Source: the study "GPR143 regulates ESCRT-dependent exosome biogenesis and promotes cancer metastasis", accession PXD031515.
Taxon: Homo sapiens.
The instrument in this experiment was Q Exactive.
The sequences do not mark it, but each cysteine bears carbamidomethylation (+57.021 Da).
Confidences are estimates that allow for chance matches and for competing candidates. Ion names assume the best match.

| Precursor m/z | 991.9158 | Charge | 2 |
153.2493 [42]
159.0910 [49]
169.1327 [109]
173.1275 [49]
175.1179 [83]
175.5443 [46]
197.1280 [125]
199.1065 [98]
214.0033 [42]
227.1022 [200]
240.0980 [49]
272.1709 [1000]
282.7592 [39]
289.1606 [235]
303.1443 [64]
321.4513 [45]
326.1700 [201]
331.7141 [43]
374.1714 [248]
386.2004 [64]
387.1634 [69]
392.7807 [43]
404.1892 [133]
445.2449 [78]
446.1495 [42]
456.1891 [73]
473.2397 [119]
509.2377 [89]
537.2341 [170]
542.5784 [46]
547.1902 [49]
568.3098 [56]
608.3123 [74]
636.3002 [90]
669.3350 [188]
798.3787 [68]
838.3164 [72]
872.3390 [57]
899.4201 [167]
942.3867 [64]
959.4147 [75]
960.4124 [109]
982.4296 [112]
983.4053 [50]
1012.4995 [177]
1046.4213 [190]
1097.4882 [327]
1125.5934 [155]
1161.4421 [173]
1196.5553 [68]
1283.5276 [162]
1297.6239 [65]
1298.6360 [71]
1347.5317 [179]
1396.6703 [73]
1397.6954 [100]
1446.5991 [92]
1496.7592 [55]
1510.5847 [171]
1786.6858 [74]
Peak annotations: y1 +R (175.1179) | y2 +N (289.1606) | y3 +D (404.1892) | y7 (872.3390) | y9 +SS (1046.4213) | y10 +D (1161.4421) | y11 +W (1347.5317) | y12 +Y (1510.5847) | y14 +EF (1786.6858) | y15++ +P (942.3867) | b2 +VP (197.1280) | b3 +E (326.1700) | b4 +F (473.2397) | b5 +Y (636.3002) | y3-NH3 (387.1634) | y9-CH4SO (982.4296) | y11-CH4SO (1283.5276) | y12-CH4SO (1446.5991) | a2 (169.1327) | a4 (445.2449) | a5 (608.3123) | p-NH3++ (983.4053) | internal-PEF (374.1714) | internal-PEFY (537.2341) | W immonium (159.0910)
Putative peptide: VPEFYWDSSYSM[+15.9949]ADNR, 99%
Modifications: oxidation on M12; Monoisotopic mass: 1981.8152 Da; Precursor error: +0.9 ppm; Share of listed intensity explained: 44%; Backbone bonds with an ion: 11 of 15; Organism: Homo sapiens; Neutral mass: 1981.817 Da